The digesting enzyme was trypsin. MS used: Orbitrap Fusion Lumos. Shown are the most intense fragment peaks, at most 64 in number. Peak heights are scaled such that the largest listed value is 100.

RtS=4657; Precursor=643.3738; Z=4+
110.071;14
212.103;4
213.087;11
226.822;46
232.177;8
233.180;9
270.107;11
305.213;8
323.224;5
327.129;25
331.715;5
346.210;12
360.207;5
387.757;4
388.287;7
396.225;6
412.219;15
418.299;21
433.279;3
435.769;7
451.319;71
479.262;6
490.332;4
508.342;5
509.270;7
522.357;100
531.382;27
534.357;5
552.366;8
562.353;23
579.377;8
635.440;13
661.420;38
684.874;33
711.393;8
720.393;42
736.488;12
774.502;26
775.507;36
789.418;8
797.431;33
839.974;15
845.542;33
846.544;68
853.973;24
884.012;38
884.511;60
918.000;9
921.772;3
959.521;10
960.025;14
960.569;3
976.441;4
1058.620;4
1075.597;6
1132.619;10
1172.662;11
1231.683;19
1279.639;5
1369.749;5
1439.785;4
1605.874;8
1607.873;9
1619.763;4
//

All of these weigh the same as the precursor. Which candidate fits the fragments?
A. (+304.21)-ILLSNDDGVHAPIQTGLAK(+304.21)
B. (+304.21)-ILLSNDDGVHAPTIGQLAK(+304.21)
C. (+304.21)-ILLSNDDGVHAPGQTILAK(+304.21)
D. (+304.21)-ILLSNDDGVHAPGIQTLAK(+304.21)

(+304.21)-ILLSNDDGVHAPGIQTLAK(+304.21), listed as D. Count the b and y ions that match: 13 for A, 13 for B, 14 for C and 17 for D.

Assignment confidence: 99%
Peaks accounted for: 522.357 (y2); 451.319 (y1); 846.544 (y5-H2O); 720.393 (b11²⁺); 797.431 (b13²⁺); 845.542 (b5); 684.874 (b10²⁺); 531.382 (b2); 853.973 (b14²⁺); 418.299 (b1); 1231.683 (b9); 110.071 (immonium H); 960.025 (b16-H2O²⁺ isotope); 635.440 (y3); 736.488 (y4); 959.521 (b16-H2O²⁺); 1132.619 (b8); 918.000 (b15²⁺); 305.213 (intact tag); 711.393 (b11-H2O²⁺); 1075.597 (b7); 396.225 (internal PGIQ); 1439.785 (b11); 960.569 (b6)